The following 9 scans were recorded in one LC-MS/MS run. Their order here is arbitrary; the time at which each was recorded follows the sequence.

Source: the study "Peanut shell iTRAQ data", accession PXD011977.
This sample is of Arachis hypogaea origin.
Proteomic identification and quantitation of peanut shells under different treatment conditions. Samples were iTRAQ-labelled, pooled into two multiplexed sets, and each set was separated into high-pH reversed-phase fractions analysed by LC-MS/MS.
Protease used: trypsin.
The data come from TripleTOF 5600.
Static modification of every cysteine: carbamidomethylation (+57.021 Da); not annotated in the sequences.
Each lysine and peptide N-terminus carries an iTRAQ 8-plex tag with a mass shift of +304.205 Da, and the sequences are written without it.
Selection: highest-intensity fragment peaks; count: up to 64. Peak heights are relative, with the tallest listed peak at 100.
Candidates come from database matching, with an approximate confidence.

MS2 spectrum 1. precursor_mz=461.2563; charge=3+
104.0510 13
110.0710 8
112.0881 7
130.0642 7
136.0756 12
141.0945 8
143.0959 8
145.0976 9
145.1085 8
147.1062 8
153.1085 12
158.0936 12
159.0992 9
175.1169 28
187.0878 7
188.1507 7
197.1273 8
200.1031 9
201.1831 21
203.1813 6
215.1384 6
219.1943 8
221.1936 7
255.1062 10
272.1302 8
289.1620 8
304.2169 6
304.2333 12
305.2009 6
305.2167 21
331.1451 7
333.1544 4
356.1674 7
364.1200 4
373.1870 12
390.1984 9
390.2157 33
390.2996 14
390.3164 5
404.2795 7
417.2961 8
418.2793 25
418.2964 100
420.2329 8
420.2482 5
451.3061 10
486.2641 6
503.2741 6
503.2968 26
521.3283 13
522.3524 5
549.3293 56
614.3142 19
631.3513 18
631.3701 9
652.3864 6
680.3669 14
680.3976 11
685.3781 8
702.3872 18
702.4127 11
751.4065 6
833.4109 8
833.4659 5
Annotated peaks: 175.1169 = y1, 289.1620 = y2, 390.2157 = y3, 503.2968 = y4, 631.3513 = y5, 702.3872 = y6, 418.2964 = b1, 549.3293 = b2, 680.3669 = b3, 751.4065 = b4, 158.0936 = y1-NH3, 272.1302 = y2-NH3, 373.1870 = y3-NH3, 486.2641 = y4-NH3, 614.3142 = y5-NH3, 390.2996 = a1, 652.3864 = a3, 197.1273 = internal LT-H2O, 200.1031 = internal AQ, 215.1384 = internal LT, 331.1451 = internal MAQ, 104.0510 = Imm-M, 112.0881 = Imm-R-NH3
Assignment: LMMAQLTNR - 99%
tR = 23.2 min

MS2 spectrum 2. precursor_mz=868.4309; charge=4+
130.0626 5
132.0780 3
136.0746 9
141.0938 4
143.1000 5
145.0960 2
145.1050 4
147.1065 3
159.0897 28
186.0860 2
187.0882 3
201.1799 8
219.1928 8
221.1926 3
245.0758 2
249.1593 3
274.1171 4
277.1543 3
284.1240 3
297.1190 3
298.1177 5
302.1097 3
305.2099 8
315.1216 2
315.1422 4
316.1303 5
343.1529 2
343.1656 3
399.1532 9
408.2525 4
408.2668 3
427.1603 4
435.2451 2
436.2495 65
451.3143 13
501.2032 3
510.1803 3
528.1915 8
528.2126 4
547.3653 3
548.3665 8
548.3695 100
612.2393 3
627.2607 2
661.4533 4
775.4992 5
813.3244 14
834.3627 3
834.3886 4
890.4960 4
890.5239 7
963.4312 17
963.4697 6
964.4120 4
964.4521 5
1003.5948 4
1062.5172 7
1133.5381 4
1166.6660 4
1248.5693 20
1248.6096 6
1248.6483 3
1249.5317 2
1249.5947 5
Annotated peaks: 451.3143 = y1, 548.3695 = y2, 661.4533 = y3, 775.4992 = y4, 890.5239 = y5, 1003.5948 = y6, 1166.6660 = y7, 436.2495 = b1, 834.3886 = b5, 963.4312 = b6, 1062.5172 = b7, 1133.5381 = b8, 1248.5693 = b9, 408.2525 = a1, 186.0860 = internal QG, 245.0758 = internal ED, 249.1593 = internal LY-CO, 274.1171 = internal DW-CO, 277.1543 = internal LY, 284.1240 = internal PGE, 298.1177 = internal EW-H2O, 302.1097 = internal DW, 315.1422 = internal WQ, 316.1303 = internal EW, 501.2032 = internal ADWQ, 528.1915 = internal PGEDE, 627.2607 = internal PGEDEV, 136.0746 = Imm-Y, 159.0897 = Imm-W, 305.2099 = intact tag
Assignment: MPGEDEVADWQGQEWELYLDNLPK - 99%
tR = 54.1 min

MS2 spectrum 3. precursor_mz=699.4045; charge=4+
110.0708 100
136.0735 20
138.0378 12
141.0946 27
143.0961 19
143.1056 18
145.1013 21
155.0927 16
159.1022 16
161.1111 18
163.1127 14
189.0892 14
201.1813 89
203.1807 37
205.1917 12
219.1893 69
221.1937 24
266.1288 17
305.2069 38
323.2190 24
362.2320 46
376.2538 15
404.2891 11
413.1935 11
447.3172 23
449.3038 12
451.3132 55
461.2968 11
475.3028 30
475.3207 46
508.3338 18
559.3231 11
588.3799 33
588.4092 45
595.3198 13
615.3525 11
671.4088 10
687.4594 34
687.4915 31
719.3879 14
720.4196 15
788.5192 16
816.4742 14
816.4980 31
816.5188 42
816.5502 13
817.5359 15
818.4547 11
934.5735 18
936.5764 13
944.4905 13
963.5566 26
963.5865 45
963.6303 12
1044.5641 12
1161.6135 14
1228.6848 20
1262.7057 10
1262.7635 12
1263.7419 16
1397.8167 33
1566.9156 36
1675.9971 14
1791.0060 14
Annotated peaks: 451.3132 = y1, 671.4088 = y6²⁺, 1566.9156 = y8, 362.2320 = b1, 475.3207 = b2, 588.4092 = b3, 687.4594 = b4, 816.5188 = b5, 963.5865 = b6, 1228.6848 = b8, 447.3172 = a2, 413.1935 = internal FHQ, 110.0708 = Imm-H
Assignment: GLLVEFHQPQTEEVKK - 99%
tR = 18.9 min

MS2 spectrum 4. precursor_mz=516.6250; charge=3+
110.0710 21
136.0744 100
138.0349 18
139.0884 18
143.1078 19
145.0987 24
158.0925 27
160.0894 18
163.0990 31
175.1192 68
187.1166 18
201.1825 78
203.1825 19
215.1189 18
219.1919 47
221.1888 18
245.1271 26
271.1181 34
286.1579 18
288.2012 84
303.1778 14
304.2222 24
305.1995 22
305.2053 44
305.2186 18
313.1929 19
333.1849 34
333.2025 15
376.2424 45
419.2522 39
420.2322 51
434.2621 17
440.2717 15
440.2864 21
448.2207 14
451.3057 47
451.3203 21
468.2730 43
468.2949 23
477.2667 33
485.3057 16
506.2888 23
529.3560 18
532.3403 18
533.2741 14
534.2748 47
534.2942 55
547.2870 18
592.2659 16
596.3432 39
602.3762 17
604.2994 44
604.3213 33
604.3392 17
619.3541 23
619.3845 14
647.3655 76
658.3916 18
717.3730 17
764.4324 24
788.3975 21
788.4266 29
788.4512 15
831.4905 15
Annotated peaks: 175.1192 = y1, 333.1849 = y3, 448.2207 = y4, 547.2870 = y5, 604.2994 = y6, 788.4266 = y8, 420.2322 = b1, 534.2748 = b2, 647.3655 = b3, 831.4905 = b5, 158.0925 = y1-NH3, 245.1271 = y2-NH3, 506.2888 = a2
Assignment: DNLIALGVDASR - 99%
tR = 26.6 min

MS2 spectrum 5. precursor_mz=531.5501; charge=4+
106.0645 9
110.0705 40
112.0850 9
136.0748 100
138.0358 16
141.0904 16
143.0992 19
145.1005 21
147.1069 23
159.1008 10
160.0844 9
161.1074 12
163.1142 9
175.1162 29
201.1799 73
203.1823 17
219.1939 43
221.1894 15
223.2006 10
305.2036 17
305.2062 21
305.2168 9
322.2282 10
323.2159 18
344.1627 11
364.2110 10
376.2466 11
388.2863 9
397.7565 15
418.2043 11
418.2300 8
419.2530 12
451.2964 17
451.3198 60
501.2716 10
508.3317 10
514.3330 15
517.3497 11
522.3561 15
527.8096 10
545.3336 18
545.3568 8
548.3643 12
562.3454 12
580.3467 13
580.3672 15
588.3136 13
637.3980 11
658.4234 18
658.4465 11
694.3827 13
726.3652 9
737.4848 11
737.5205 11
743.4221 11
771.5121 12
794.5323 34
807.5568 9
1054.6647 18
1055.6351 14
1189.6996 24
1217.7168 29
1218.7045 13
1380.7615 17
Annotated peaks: 451.3198 = y1, 580.3672 = y2, 743.4221 = y3, 737.5205 = b1, 794.5323 = b2, 1054.6647 = b4, 1217.7168 = b5, 1380.7615 = b6, 562.3454 = y2-H2O, 136.0748 = Imm-Y
Assignment: KGPYYYYEK - 99%
tR = 12.9 min

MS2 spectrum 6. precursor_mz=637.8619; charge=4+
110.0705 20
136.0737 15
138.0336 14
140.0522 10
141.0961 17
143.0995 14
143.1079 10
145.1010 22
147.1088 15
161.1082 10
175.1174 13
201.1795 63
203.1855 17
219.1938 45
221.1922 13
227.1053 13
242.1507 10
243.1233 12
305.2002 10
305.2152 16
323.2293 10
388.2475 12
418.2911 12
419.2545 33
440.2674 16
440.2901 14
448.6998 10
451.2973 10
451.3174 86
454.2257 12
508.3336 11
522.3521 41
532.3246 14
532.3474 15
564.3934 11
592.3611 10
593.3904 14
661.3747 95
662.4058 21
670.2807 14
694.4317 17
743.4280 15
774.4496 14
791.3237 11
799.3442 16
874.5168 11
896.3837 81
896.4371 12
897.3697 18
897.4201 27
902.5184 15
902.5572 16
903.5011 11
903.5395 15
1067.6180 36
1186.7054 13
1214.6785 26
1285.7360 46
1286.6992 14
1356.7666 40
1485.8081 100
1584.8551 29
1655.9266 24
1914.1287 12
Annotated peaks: 451.3174 = y1, 522.3521 = y2, 593.3904 = y3, 694.4317 = y4, 532.3246 = y8²⁺, 1067.6180 = b4, 1214.6785 = b5, 1285.7360 = b6, 1356.7666 = b7, 1485.8081 = b8, 1584.8551 = b9, 1655.9266 = b10, 1186.7054 = a5, 242.1507 = internal VAA
Assignment: KSQDFAAEVAAQTAAK - 99%
tR = 18.9 min

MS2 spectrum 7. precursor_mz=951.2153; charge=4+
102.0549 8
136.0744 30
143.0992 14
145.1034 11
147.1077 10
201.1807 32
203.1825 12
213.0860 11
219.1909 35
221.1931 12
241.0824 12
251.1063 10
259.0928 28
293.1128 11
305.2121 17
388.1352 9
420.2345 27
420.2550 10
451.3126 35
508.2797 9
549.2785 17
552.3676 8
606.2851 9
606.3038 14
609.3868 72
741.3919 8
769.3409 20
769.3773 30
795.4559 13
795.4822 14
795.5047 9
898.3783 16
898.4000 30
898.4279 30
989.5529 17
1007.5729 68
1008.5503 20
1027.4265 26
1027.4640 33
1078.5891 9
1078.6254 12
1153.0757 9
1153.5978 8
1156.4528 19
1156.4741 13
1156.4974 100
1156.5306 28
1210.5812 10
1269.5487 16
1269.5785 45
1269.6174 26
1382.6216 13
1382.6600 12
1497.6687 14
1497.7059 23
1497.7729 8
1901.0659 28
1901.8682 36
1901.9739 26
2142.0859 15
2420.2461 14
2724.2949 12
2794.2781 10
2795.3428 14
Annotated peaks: 451.3126 = y1, 552.3676 = y2, 609.3868 = y3, 795.4822 = y5, 1007.5729 = y7, 1078.5891 = y8, 2142.0859 = y14, 1153.0757 = y15²⁺, 1210.5812 = y16²⁺, 420.2345 = b1, 549.2785 = b2, 606.3038 = b3, 769.3773 = b4, 898.4000 = b5, 1027.4640 = b6, 1156.4974 = b7, 1269.5785 = b8, 1382.6600 = b9, 1497.7059 = b10, 2724.2949 = b17, 2795.3428 = b18, 989.5529 = y7-H2O, 213.0860 = internal PD, 241.0824 = internal EE-H2O, 259.0928 = internal EE, 293.1128 = internal YE, 388.1352 = internal EEE, 102.0549 = Imm-E, 136.0744 = Imm-Y, 305.2121 = intact tag
Assignment: DEGYEEELLDYEEEDEKAPDSVGTK - 99%
tR = 28.3 min

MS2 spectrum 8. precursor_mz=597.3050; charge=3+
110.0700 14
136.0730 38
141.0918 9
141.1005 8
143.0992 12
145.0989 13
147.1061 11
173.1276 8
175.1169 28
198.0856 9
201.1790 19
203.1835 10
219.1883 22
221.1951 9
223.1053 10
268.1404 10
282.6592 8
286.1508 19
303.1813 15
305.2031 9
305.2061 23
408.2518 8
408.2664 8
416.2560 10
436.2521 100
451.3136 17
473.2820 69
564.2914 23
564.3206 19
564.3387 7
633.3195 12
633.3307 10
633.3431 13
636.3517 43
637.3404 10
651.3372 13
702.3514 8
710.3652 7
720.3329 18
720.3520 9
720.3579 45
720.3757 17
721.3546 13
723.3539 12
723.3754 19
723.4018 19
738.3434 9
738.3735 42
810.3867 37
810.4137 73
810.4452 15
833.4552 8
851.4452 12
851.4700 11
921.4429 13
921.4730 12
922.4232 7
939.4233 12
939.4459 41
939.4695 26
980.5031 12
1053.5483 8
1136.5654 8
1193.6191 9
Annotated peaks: 175.1169 = y1, 303.1813 = y2, 416.2560 = y3, 473.2820 = y4, 636.3517 = y5, 723.3754 = y6, 810.4137 = y7, 939.4459 = y8, 436.2521 = b1, 564.3206 = b2, 651.3372 = b3, 738.3735 = b4, 851.4700 = b5, 980.5031 = b6, 286.1508 = y2-NH3, 921.4429 = y8-H2O, 922.4232 = y8-NH3, 633.3307 = b3-H2O, 720.3579 = b4-H2O, 721.3546 = b4-NH3, 833.4552 = b5-H2O, 1136.5654 = b8-H2O, 408.2518 = a1, 136.0730 = Imm-Y
Assignment: MQSSLESSYGIQR - 99%
tR = 17.3 min

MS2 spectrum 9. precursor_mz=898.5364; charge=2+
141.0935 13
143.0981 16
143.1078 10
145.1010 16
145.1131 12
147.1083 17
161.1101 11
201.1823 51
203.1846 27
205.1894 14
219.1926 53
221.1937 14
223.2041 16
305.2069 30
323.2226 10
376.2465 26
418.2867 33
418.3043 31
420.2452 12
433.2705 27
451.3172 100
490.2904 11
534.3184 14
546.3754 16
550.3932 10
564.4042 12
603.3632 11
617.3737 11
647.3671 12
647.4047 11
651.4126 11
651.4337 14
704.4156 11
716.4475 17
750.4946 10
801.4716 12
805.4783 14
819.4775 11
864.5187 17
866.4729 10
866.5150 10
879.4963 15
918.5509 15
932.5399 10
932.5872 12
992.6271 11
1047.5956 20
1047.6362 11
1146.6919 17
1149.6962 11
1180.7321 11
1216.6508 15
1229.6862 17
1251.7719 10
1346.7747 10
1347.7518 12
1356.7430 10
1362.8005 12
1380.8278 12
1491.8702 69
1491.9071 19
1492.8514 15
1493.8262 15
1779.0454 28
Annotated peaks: 451.3172 = y1, 564.4042 = y2, 864.5187 = y5, 1149.6962 = y8, 433.2705 = b1, 534.3184 = b2, 647.4047 = b3, 819.4775 = b5, 932.5872 = b6, 1346.7747 = y10-NH3, 801.4716 = b5-H2O
Assignment: QTIATIGENIK - 99%
tR = 20.9 min